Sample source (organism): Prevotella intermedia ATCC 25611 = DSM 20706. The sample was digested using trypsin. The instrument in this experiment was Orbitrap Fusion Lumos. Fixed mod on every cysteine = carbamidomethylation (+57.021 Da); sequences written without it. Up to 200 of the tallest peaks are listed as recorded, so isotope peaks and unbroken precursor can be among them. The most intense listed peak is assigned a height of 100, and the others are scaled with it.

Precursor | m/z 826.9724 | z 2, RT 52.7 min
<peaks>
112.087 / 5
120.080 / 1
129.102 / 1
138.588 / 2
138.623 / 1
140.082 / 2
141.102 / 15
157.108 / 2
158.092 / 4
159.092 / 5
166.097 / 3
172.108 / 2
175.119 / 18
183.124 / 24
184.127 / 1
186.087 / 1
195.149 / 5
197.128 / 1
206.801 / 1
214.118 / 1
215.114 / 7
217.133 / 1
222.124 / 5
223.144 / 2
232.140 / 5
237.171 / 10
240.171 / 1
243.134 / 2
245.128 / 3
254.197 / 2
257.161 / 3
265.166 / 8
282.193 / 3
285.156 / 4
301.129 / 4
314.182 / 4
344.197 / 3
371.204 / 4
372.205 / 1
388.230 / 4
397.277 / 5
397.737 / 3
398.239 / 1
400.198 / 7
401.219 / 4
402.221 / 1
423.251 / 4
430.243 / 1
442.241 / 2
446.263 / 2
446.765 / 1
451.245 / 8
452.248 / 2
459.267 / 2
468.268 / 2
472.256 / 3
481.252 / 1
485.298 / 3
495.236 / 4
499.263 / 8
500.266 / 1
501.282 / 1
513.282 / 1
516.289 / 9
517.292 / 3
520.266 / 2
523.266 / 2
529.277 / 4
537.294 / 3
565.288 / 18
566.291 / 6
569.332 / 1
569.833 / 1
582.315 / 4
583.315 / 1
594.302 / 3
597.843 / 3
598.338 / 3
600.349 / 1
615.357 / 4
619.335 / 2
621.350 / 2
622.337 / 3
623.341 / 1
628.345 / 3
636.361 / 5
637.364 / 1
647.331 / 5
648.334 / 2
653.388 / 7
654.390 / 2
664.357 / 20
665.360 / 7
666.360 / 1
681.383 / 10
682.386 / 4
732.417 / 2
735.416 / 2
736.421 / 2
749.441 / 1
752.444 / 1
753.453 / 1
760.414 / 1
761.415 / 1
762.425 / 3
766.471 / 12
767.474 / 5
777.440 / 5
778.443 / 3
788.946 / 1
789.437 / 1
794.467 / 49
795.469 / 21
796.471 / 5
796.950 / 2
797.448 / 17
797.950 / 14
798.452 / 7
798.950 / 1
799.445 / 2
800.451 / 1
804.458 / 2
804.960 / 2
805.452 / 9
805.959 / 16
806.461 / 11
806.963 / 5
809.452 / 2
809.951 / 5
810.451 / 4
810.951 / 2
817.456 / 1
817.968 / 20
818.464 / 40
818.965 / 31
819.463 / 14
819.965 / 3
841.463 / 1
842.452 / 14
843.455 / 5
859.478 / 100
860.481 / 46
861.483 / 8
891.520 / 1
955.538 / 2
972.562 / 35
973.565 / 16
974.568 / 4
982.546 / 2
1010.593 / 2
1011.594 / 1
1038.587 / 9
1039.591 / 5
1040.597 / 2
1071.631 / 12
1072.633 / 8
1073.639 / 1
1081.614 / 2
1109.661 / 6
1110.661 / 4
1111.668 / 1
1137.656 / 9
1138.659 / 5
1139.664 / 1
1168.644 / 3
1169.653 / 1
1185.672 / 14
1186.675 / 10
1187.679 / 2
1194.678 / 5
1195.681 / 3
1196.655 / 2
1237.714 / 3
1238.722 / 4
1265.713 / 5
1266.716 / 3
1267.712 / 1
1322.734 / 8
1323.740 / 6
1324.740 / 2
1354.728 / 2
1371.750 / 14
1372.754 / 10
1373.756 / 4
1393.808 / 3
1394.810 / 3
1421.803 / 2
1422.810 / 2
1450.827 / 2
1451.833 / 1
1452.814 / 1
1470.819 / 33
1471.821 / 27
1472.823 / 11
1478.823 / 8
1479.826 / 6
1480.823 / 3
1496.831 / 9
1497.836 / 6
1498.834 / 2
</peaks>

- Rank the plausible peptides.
  [Delta:H(2)C(2)]-RVWNVIPFVGAGVGR
Assignment confidence: good, 90%
Alternative assignments: -

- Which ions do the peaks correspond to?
  y1	175.12
y2	232.14
y4	388.23
y5	459.27
y6	516.29
y7	615.36
y8	762.43
y9	859.48
y9(2+)	430.24
y10	972.56
y11	1071.63
y12	1185.67
y13	1371.75
y14	1470.82
b1	183.12
b2	282.19
b3	468.27
b4	582.32
b5	681.38
b6	794.47
b7	891.52
b7(2+)	446.26
b8	1038.59
b9	1137.66
b9(2+)	569.33
b10	1194.68
b10(2+)	597.84
b11	1265.71
b12	1322.73
b13	1421.80
b14	1478.82
y1-18	157.11
y1-17	158.09
y2-17	215.11
y3-17	314.18
y4-17	371.20
y5-17	442.24
y6-17	499.26
y9-17	842.45
y10-17	955.54
y12-17	1168.64
y13-17	1354.73
b2-17	265.17
b3-17	451.25
b4-17	565.29
b5-17	664.36
b6-17	777.44
a2	254.20
a5	653.39
a6	766.47
a8	1010.59
a9	1109.66
a11	1237.71
a13	1393.81
a14	1450.83
prec-18(2+)	817.97
prec-17(2+)	818.46
internal GAG	186.09
internal NV	214.12
internal PF-28	217.13
internal PF	245.13
internal VGAG	285.16
internal WN	301.13
internal PFV	344.20
internal VWN	400.20
internal PFVG	401.22
internal PFVGA	472.26
internal WNVI	513.28
internal PFVGAG	529.28
immonium R-17	112.09
immonium F	120.08
immonium W	159.09
b1 13C	184.13
y4-17 13C	372.21
internal PFVG 13C	402.22
b7(2+) 13C	446.77
b3-17 13C	452.25
y6-17 13C	500.27
y6 13C	517.29
b4-17 13C	566.29
b9(2+) 13C	569.83
b4 13C	583.32
a5 13C	654.39
b5-17 13C	665.36
b5-17 13C2	666.36
b5 13C	682.39
a6 13C	767.47
b6-17 13C	778.44
b6 13C	795.47
b6 13C2	796.47
prec-17(2+) 13C	818.97
prec-17(2+) 13C2	819.46
prec-17(2+) 13C3	819.97
y9-17 13C	843.46
y9 13C	860.48
y9 13C2	861.48
y10 13C	973.57
y10 13C2	974.57
a8 13C	1011.59
b8 13C	1039.59
b8 13C2	1040.60
y11 13C	1072.63
y11 13C2	1073.64
a9 13C	1110.66
a9 13C2	1111.67
b9 13C	1138.66
b9 13C2	1139.66
y12-17 13C	1169.65
y12 13C	1186.68
y12 13C2	1187.68
b10 13C	1195.68
a11 13C	1238.72
b11 13C	1266.72
b11 13C2	1267.71
b12 13C	1323.74
b12 13C2	1324.74
y13 13C	1372.75
y13 13C2	1373.76
a13 13C	1394.81
b13 13C	1422.81
a14 13C	1451.83
y14 13C	1471.82
y14 13C2	1472.82
b14 13C	1479.83
b14 13C2	1480.82

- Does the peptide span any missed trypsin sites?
  1, located after R1.

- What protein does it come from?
  Cell envelope biogenesis protein OmpA (CTM50_06640, A0A2D3NBJ3), residues 133 to 147; number of other genes with the same peptide: 4.

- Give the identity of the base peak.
  The peak at m/z 859.478 is y9: the last 9 residues (PFVGAGVGR), charge 1+.

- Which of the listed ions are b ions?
  b1, b2, b3, b4, b5, b6, b7, b8, b9, b10, b11, b12, b13 and b14.